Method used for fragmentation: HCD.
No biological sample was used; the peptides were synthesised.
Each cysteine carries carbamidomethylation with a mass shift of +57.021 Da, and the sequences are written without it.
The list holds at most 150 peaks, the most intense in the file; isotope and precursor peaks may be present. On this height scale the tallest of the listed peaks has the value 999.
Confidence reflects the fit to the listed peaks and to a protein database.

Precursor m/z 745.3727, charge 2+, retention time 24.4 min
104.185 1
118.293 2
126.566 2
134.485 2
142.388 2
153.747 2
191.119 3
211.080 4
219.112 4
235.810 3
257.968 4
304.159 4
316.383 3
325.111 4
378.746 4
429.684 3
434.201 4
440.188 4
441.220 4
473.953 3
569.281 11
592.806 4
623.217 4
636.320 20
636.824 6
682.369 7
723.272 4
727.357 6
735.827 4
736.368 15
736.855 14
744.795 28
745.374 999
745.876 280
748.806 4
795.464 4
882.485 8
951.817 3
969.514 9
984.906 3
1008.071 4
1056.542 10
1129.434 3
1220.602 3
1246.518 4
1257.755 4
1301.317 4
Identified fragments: 304.16 = y2 +ER; 441.22 = y3 +H; 569.28 = y4 +Q; 682.37 = y5 +I; 882.49 = y7 +SL; 969.51 = y8 +S; 1056.54 = y9 +S; 592.81 = y10^2 +Q; 636.32 = y11^2 +S; 219.11 = b2 +AF; 434.20 = b4 +SQ; 191.12 = a2; 736.37 = parent-H2O^2; 736.86 = parent-NH3^2; 745.37 = parent^2; 636.82 = y11^2 13C; 745.88 = parent^2 13C
Putative IDs:
1) AFSQSSSLIQHER, probability 0.99
PTMs: none; Chemical formula: C63H100N20O22; Intensity explained: 92%; Precursor neutral mass: 1488.731 Da; Order not shown by the fragments: A1-F2, S7-L8, E12-R13